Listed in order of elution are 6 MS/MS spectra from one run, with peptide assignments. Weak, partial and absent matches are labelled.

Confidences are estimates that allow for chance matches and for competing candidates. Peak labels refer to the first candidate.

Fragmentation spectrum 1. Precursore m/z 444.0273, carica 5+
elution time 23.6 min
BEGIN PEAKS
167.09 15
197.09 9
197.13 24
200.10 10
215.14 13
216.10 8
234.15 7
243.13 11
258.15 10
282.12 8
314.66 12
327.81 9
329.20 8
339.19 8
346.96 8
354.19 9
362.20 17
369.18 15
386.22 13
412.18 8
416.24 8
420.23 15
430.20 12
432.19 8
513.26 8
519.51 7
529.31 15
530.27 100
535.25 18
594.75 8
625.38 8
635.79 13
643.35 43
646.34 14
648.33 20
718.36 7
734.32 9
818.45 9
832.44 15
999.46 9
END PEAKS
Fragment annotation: b(9)^2+ = 535.25 | y(4) = 362.20 | b(11)^2+ = 635.79 | y(8) = 818.45 | y(2) = 234.15
Top candidate: RPMGQMRPDNSKPPVYGASK 90%

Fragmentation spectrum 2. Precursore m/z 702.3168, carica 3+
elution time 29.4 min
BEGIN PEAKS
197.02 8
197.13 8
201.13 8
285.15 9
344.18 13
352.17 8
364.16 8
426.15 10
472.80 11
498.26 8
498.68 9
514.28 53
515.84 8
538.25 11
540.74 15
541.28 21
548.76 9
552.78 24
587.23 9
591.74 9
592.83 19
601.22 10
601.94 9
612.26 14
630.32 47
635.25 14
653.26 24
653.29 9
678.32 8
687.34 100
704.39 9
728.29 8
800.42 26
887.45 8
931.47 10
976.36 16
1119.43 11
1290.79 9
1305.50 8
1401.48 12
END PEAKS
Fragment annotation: y(7) = 687.34 | y(6) = 630.32 | y(8) = 800.42 | b(14)^2+ = 653.26 | y(7)^2+ = 344.18 | b(12) = 1119.43 | y(9) = 887.45 | y(5)-17 = 498.26 | b(14) = 1305.50
Top candidate: SSSGSEHSTDGSVSLGDGPVSR 60%

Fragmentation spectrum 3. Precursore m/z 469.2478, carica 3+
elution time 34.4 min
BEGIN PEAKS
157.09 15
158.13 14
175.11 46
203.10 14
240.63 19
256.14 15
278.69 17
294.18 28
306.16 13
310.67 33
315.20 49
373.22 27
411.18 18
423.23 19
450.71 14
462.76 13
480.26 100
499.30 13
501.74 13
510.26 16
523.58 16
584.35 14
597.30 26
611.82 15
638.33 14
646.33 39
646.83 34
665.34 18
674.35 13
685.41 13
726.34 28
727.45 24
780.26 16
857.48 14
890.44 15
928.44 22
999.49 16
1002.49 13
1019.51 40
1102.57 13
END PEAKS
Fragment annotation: y(8) = 1019.51 | y(11)^2+ = 646.83 | y(2) = 294.18 | internal PERVDE = 726.34 | internal PERVD = 597.30 | y(3) = 423.23 | y(8)^2+ = 510.26 | y(11)-17^2+ = 638.33 | y(9)-18 = 1102.57 | y(8)-17 = 1002.49 | y(8)-17^2+ = 501.74
Top candidate: LATTPERVDEFK 90%

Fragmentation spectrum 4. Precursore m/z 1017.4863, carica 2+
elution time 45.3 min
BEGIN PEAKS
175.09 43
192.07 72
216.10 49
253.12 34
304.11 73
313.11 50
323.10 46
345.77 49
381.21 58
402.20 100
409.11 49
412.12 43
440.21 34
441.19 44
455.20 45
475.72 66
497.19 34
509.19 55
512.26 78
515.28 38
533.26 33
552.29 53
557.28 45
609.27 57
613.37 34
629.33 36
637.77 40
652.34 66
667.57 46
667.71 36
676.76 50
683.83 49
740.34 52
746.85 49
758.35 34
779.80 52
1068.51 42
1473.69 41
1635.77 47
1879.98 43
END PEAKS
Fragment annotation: y(3) = 381.21 | b(13)^2+ = 683.83 | b(16)-18 = 1635.77 | y(10) = 1068.51 | y(14)-18 = 1473.69
Top candidate: VDQSLHTNATLDAASEYAK 60%

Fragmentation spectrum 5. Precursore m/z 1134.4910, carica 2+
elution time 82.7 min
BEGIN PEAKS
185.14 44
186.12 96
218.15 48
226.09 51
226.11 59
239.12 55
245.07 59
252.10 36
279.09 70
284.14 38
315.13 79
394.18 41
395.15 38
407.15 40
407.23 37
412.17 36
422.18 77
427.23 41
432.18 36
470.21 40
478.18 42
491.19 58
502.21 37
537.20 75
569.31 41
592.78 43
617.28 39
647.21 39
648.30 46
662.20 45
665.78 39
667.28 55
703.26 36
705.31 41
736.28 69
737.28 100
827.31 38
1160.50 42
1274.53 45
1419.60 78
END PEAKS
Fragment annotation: y(13) = 1419.60 | b(4) = 537.20 | b(6) = 736.28 | y(2) = 218.15 | internal QQAV = 427.23 | internal YDQ = 407.15
Top candidate: (-17.03)-QFYDQALQQAVMDDDANNAK 90%

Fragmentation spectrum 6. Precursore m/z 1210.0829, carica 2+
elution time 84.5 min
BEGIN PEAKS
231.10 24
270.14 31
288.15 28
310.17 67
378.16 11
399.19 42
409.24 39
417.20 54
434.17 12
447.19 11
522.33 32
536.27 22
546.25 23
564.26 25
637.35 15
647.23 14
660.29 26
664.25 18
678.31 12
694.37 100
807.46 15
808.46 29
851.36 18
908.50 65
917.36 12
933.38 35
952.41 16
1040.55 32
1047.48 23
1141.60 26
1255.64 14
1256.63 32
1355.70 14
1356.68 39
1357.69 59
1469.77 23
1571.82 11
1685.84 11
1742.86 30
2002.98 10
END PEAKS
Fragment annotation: y(6) = 694.37 | y(2) = 310.17 | y(8) = 908.50 | b(4) = 417.20 | b(4)-18 = 399.19 | y(3) = 409.24 | b(9)-18 = 933.38 | y(4) = 522.33 | b(3)-18 = 270.14 | b(3) = 288.15 | b(6)-18 = 660.29 | b(5) = 564.26 | internal TE = 231.10 | b(5)-18 = 546.25 | a(5) = 536.27 | y(5) = 637.35 | y(7) = 807.46 | y(12) = 1355.70 | internal FNGD = 434.17 | b(6) = 678.31 | internal TEF = 378.16 | y(18) = 2002.98
Top candidate: SVTEFNGDTITNTMTLGDIVYK 99%

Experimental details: Taxonomy: Rattus norvegicus. Recorded for this sample: strain: Sprague-Dawley; material: liver tissue. Digestion enzyme: trypsin. What were the spectra measured on? impact II.